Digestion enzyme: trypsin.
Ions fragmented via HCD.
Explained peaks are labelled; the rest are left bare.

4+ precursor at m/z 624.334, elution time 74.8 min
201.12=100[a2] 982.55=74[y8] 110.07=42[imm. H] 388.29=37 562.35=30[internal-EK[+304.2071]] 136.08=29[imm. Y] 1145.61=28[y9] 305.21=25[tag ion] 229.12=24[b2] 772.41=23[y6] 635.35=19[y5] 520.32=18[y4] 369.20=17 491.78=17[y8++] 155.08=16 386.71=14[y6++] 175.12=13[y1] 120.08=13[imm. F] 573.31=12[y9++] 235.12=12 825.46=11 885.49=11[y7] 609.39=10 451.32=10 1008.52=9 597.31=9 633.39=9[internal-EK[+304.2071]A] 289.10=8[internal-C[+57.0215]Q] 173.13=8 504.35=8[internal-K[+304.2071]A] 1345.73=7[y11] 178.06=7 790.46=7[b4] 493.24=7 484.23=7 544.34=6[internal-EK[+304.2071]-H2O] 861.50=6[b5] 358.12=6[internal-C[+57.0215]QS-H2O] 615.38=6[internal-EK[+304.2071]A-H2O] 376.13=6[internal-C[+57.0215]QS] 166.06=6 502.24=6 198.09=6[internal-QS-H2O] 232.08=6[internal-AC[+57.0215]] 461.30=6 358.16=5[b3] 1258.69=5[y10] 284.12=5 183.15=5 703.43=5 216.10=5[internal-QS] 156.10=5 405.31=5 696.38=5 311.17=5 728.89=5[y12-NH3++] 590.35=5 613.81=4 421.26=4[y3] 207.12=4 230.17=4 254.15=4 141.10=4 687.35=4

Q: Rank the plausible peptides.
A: DIEK[+304.2071]AC[+57.0215]QSIYPLHDVFVR
Match confidence: 99%

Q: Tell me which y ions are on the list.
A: y1, y3, y4, y5, y6, y7, y8, y9, y10 and y11.

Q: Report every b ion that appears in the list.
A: b2, b3, b4 and b5.

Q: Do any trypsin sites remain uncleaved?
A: The number of missed sites is 1: after K4.